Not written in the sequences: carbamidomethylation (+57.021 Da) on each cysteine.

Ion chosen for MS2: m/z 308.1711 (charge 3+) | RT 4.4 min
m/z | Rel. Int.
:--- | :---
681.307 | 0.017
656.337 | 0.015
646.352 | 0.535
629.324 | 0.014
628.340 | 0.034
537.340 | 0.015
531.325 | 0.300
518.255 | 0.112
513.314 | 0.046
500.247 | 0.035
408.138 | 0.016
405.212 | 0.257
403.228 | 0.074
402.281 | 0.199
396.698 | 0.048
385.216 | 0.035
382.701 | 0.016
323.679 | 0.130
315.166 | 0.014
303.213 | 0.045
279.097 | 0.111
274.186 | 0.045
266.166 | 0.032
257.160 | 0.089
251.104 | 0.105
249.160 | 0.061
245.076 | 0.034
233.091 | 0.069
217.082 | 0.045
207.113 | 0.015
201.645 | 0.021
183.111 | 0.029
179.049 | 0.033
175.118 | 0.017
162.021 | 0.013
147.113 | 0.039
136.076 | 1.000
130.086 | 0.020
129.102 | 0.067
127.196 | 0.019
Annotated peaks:
mz,ion
147.113,y1+
303.213,y2+
402.281,y3+
201.645,y3++
531.325,y4+
266.166,y4++
646.352,y5+
323.679,y5++
405.212,y6++
129.102,y1-H2O+
130.086,y1-NH3+
513.314,y4-H2O+
257.160,y4-H2O++
628.340,y5-H2O+
629.324,y5-NH3+
315.166,y5-NH3++
396.698,y6-NH3++
249.160,a2+
217.082,DE-CO internal
245.076,DE internal
251.104,YD-CO internal
279.097,YD internal
408.138,YDE internal
500.247,DEVR internal
136.076,imm. Y
Proposed sequence: IYDEVRK (near certain, 99%)
PTMs: none; Chemical formula: C41H67N11O13; Precursor error: -0.6 ppm; Share of listed intensity explained: 86%; Cleavages seen: 6 of 6; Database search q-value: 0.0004; Protein: Malate dehydrogenase, cytoplasmic (mdh1, A0A2B4R5L9); Residues: 55-61; Observed mass: 921.491 Da; Stretches of unproven order: none

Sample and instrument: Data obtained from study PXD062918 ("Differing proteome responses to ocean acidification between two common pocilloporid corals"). Derived from Stylophora pistillata. Tissue lysed in 5% SDS buffer with grinding and sonication, reduced (DTT), alkylated (IAA), ethanol-precipitated, digested with trypsin, C18 SPE desalted; label-free LC-MS/MS on Q Exactive HF (P. damicornis) and Orbitrap Fusion Lumos. Protease for the digest: trypsin. The technique used to fragment the peptides was HCD.